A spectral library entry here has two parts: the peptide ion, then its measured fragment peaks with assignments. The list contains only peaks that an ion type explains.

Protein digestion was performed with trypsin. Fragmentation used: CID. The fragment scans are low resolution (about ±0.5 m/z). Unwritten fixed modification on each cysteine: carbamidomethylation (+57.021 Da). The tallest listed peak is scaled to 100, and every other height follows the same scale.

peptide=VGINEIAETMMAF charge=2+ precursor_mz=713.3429
[499.0]=49 (y4)
[600.0]=98 (y5)
[601.0]=30 (y5 13C)
[626.1]=56 (b6)
[704.0]=48 (p-H2O^2)
[800.0]=43 (y7)
[826.1]=100 (b8)
[927.0]=64 (b9)
[1058.2]=61 (b10)
[1059.1]=47 (b10 13C)
[1189.1]=46 (b11)
[1190.1]=35 (b11 13C)
[1260.3]=36 (b12)
Probability: 0.98